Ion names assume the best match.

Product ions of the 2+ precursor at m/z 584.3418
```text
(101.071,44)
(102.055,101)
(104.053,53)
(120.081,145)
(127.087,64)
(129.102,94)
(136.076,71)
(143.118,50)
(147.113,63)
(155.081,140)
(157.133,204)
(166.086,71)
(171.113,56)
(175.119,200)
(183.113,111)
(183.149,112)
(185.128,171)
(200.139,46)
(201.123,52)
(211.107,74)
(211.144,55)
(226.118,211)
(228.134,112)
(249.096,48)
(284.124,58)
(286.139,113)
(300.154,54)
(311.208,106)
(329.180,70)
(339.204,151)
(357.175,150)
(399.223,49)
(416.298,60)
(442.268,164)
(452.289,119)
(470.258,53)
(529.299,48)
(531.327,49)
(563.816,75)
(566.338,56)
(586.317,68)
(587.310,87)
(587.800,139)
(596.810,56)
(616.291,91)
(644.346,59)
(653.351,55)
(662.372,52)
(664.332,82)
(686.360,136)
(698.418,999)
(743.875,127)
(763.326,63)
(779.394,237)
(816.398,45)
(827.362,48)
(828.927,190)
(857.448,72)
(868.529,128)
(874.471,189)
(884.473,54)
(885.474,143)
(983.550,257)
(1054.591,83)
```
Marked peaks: {"y1": 175.119, "y6": 698.418, "y8": 868.529, "y9": 983.550, "y10": 1054.591, "b2": 185.128, "b3": 300.154, "b4": 357.175, "b5": 470.258, "a2": 157.133, "a4": 329.180, "a5": 442.268, "int(DGL)": 286.139, "E immonium": 102.055}
Peptide call: LADGLPLAIER, 0.99
PTMs: none | Elemental formula: C52H90N14O16 | Monoisotopic mass: 1166.6659 Da | Error: +2.7 ppm | Intensity explained: 38% | Bonds covered: 6 of 10 | Residues the ladder does not order: P6-E10
Likely interfering peptide: DKDSVAM(ox)LPIMEGSLK (3+), giving y1 147.113, b6 616.291, y6 664.332, b7 763.326, y8 874.471

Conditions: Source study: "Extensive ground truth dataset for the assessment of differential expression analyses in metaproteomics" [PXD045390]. Peptides were produced with trypsin as the protease. Spectra were recorded on Orbitrap Exploris 480 using HCD fragmentation.